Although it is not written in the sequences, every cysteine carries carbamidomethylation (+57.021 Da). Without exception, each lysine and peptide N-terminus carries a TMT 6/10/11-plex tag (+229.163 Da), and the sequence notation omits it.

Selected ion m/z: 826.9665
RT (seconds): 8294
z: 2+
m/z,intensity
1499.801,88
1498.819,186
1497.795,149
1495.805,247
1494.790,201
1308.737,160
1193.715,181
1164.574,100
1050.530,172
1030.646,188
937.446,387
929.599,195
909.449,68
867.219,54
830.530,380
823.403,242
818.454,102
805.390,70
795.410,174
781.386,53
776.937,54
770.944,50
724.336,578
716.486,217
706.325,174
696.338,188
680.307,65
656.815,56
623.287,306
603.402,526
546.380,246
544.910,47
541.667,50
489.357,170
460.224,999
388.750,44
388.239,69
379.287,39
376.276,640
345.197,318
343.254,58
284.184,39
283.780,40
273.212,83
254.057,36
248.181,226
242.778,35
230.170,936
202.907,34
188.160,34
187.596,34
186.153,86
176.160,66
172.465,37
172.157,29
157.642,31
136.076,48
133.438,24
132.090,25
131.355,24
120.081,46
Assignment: DDYTVNLGGLK 99%
Formula: C68[13C]8H123N15[15N]2O23 | Calculated monoisotopic mass: 1651.9187 Da | Matched intensity: 76% | From protein: Glutamine--fructose-6-phosphate aminotransferase [isomerizing] 1 (GFPT1, Q06210) | Location: 365-375 | Protein's organism: Homo sapiens | Precursor neutral mass: 1651.918 Da | Peptide ends: one end was not made by the enzyme
Interpreted peaks: 136.076 immonium Y, 230.170 cleaved tag, 345.197 b1, 376.276 y1, 460.224 b2, 489.357 y2, 546.380 y3, 603.402 y4, 623.287 b3, 696.338 a4, 706.325 b4-H2O, 716.486 y5, 724.336 b4, 795.410 a5, 805.390 b5-H2O, 818.454 precursor-NH3++, 823.403 b5, 830.530 y6, 909.449 a6, 929.599 y7, 937.446 b6, 1030.646 y8, 1050.530 b7, 1164.574 b9, 1193.715 y9, 1308.737 y10

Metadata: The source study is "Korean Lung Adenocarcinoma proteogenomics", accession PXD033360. Species of origin: Homo sapiens. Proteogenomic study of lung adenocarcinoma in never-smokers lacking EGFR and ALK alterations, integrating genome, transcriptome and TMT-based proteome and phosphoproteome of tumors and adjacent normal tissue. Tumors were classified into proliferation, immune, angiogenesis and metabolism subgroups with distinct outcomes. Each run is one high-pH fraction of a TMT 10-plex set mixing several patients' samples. The proteins underwent trypsin digestion. Spectra were acquired by HCD fragmentation; the instrument was Q Exactive.